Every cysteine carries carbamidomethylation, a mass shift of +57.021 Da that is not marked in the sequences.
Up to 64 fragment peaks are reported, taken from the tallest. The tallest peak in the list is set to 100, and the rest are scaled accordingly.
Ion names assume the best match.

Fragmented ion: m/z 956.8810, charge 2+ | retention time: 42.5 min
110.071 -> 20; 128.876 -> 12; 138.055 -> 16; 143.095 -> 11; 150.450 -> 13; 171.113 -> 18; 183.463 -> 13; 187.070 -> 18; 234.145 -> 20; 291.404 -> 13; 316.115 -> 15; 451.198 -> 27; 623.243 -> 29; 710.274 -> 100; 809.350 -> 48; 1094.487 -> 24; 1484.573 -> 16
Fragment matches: {"234.145": "y2", "451.198": "y4", "623.243": "y6", "710.274": "y7", "809.350": "y8", "1094.487": "y11", "1484.573": "y14", "171.113": "b2", "187.070": "internal GE", "316.115": "internal GEE"}
Possible identities:
  LGEECDDGDLVSGDGCSK	good
Precursor error: +0.6 ppm; Cleavages seen: 8 of 17; Protein match: Pappalysin-2 (PAPPA2, Q9BXP8); Location: 1124-1141

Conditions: Taxon: Homo sapiens. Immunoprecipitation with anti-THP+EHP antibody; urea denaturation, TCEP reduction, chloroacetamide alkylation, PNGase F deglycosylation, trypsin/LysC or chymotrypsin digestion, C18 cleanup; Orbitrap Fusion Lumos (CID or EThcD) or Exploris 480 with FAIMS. Experimental condition: material: urine; method: Orbitrap Exploris 480, FAIMS 3 compensation voltages, 180 min gradient. The protease here was trypsin. The data were collected using HCD fragmentation.